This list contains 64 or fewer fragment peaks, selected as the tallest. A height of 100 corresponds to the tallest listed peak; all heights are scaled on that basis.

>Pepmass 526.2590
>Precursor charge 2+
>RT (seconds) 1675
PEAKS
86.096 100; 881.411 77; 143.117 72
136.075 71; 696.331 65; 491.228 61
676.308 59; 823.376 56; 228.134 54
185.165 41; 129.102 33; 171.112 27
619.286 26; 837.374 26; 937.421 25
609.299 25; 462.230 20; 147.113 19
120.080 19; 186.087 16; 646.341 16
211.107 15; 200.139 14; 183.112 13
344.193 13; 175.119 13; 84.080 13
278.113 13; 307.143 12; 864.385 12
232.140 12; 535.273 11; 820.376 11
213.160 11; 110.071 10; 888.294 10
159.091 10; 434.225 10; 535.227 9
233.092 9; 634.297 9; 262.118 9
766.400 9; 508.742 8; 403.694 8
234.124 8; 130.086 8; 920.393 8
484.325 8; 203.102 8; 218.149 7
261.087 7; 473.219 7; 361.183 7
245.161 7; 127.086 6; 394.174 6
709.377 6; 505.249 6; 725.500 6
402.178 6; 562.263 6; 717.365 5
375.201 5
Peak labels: 175.119 y1, 232.140 y2, 361.183 y3, 462.230 y4, 609.299 y5, 696.331 y6, 881.411 y8, 171.112 b2, 228.134 b3, 820.376 b8, 403.694 y7-H2O^2+, 864.385 y8-NH3, 143.117 a2, 200.139 a3, 186.087 internal GQ, 86.096 Imm-L/I, 120.080 Imm-F
Top candidate: GIGQSFTEGR
ID confidence: 98%
Mods: none
Mass error: -5.7 ppm
Bonds covered: 8 of 9
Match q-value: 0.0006
Taxon: Prevotella intermedia
Probably mixed in: INFGGAPSC[+57.0215]K, 2+, precursor 525.75. Ions: 147.113 y1, 307.143 y2, 375.201 b3, 394.174 y3, 491.228 y4, 562.263 y5, 619.286 y6, 676.308 y7, 823.376 y8, 937.421 y9

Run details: Sample organism: Prevotella intermedia ATCC 25611 = DSM 20706. Sample details: strain: ATCC 25611. Cleaved with trypsin. Instrument for these spectra: Orbitrap Fusion Lumos.